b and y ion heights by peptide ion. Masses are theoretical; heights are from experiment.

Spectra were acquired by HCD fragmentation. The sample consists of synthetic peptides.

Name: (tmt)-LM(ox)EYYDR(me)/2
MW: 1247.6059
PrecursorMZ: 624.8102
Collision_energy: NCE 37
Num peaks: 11
189.135 999 y1
304.162 30 y2
343.254 230 b1
467.225 30 y3
490.290 30 b2
619.332 80 b3
630.288 120 y4
759.331 50 y5
782.396 50 b4
945.459 20 b5
1060.486 40 b6

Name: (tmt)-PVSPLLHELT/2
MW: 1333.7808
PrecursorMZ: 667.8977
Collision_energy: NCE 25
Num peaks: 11
362.192 10 y3
426.291 10 b2
487.305 270 b7²⁺
499.251 90 y4
513.323 20 b3
551.827 999 b8²⁺
608.369 649 b9²⁺
612.335 20 y5
723.460 50 b5
836.544 150 b6
973.603 20 b7

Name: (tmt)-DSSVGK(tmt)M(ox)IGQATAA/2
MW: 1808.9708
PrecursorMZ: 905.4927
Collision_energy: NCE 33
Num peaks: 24
161.092 108 y2
262.140 60 y3
333.177 24 y4
345.197 999 b1
432.229 265 b2
461.235 12 y5
518.257 36 y6
519.261 385 b3
590.326 530 b7²⁺
618.330 277 b4
631.341 24 y7
646.366 12 y11²⁺
646.868 144 b8²⁺
675.379 217 b9²⁺
739.408 397 b10²⁺
774.926 265 b11²⁺
825.450 205 b12²⁺
860.969 108 b13²⁺
1032.609 84 b6
1135.634 12 y9
1179.644 12 b7
1192.656 24 y10
1292.728 12 b8
1465.788 12 y13

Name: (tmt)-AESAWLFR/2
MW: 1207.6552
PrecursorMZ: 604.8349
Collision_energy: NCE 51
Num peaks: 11
175.119 639 y1
301.207 250 b1
322.187 110 y2
430.250 519 b2
435.271 40 y3
517.282 999 b3
588.319 689 b4
621.351 30 y4
692.388 20 y5
774.398 50 b5
779.420 40 y6

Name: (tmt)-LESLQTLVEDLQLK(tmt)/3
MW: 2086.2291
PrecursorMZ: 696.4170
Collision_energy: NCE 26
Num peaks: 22
309.213 40 y3²⁺
365.755 40 y4²⁺
376.276 999 y1
472.297 20 b2
487.790 30 y6²⁺
489.360 869 y2
537.324 30 y7²⁺
617.418 749 y3
672.413 90 b4
730.502 170 y4
800.472 240 b5
845.529 260 y5
901.519 370 b6
974.572 360 y6
1014.603 420 b7
1073.640 150 y7
1113.672 240 b8
1186.724 10 y8
1242.714 80 b9
1287.772 10 y9
1357.741 180 b10
1470.825 50 b11

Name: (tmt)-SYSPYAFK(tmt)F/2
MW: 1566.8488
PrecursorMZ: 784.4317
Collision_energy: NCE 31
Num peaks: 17
317.202 509 b1
480.266 569 b2
501.287 40 y6²⁺
523.344 430 y2
544.803 10 y7²⁺
567.298 999 b3
664.350 20 b4
670.413 420 y3
701.892 869 b8²⁺
741.450 330 y4
827.414 260 b5
898.451 360 b6
904.513 110 y5
1001.566 849 y6
1045.519 210 b7
1088.598 330 y7
1251.661 200 y8

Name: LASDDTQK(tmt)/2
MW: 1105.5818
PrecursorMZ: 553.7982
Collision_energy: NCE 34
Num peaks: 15
185.128 599 b2
272.160 160 b3
360.708 40 y4²⁺
376.276 999 y1
387.187 80 b4
418.222 50 y5²⁺
461.738 90 y6²⁺
497.256 90 y7²⁺
502.214 90 b5
504.334 879 y2
605.382 679 y3
720.409 420 y4
835.436 310 y5
922.468 699 y6
993.505 90 y7

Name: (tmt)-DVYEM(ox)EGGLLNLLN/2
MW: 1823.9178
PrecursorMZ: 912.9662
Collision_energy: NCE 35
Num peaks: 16
133.061 230 y1
246.145 240 y2
345.197 250 b1
359.229 30 y3
444.266 290 b2
473.272 20 y4
607.329 410 b3
736.371 569 b4
883.407 230 b5
1012.449 200 b6
1069.471 120 b7
1126.492 999 b8
1239.576 440 b9
1352.661 90 b10
1466.703 90 b11
1579.787 10 b12

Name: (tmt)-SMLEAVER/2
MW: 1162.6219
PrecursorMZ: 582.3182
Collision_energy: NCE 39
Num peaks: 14
175.119 999 y1
304.162 70 y2
317.202 200 b1
403.230 40 y3
448.243 250 b2
474.267 330 y4
561.327 250 b3
603.310 70 y5
690.369 500 b4
716.394 70 y6
761.406 470 b5
847.434 70 y7
860.475 130 b6
989.518 100 b7

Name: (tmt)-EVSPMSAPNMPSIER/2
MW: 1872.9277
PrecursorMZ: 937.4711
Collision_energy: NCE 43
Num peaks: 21
175.119 330 y1
304.162 40 y2
359.213 999 b1
417.246 20 y3
458.281 360 b2
504.278 20 y4
545.313 330 b3
601.330 150 y5
732.371 60 y6
773.406 90 b5
846.414 10 y7
860.439 110 b6
931.476 110 b7
943.467 120 y8
1014.504 50 y9
1101.536 40 y10
1142.571 30 b9
1232.576 20 y11
1329.629 80 y12
1416.661 40 y13
1515.729 10 y14

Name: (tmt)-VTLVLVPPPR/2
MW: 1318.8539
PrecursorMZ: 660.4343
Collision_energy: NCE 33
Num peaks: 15
175.119 100 y1
272.172 50 y2
329.239 669 b1
369.224 100 y3
430.286 260 b2
466.277 999 y4
543.370 270 b3
565.346 180 y5
642.439 490 b4
678.430 310 y6
755.523 569 b5
777.498 190 y7
854.591 659 b6
890.582 110 y8
991.630 420 y9